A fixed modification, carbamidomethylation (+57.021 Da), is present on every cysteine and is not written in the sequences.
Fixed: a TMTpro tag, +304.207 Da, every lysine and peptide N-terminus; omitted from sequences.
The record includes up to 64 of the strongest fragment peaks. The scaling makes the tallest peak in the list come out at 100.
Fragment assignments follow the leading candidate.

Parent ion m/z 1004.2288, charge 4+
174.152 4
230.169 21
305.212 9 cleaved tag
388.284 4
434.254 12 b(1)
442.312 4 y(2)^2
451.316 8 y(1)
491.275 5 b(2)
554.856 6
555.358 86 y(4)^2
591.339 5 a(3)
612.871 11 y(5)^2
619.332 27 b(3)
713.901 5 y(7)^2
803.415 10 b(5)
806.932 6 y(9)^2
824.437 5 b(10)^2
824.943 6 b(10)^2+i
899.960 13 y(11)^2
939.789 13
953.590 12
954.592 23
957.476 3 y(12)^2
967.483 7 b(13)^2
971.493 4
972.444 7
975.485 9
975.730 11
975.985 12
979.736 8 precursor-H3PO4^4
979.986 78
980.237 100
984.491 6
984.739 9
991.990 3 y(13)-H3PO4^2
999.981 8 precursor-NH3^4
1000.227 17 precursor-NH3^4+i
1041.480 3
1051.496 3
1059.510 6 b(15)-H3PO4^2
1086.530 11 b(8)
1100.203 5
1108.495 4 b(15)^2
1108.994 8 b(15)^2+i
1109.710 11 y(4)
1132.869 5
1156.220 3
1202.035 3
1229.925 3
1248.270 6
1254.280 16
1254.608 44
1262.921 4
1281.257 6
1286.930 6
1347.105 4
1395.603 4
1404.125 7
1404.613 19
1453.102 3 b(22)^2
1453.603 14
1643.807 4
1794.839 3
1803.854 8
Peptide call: EGQPSPADEKGNDS(+79.97)DGEGESDDPEKK, 0.99
Modifications: phosphorylation on S14
Precursor error: -7.7 ppm
Share of listed intensity explained: 38%
Cleavages seen: 15 of 25
Source protein: Vacuolar protein sorting-associated protein 4B (VPS4B, O75351)
Protein's organism: Homo sapiens
Precursor neutral mass: 4012.886 Da

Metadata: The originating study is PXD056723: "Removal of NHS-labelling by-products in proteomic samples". The study covers Homo sapiens and Bos taurus. The study develops a post-labelling treatment to reverse over-labelling of serine, threonine and tyrosine residues by NHS-ester isobaric (TMT) reagents, aiming to improve identification and quantitation. A BSA/casein digest was treated with methanol, ammonium hydroxide, hydroxylamine or methylamine, and TMTpro-labelled Expi293 human cell peptides were quenched with Tris, hydroxylamine or methylamine, then pooled and phospho-enriched to test compatibility with phosphopeptides. Conditions of this sample: strain: Expi293; material: cell line tryptic peptides; treatment: pooled quench conditions; extract: phosphopeptide enriched (Zr IMAC); pooled channels: Tris, hydroxylamine, methylamine quench. Cleaved with trypsin. These are HCD spectra acquired on Orbitrap Ascend.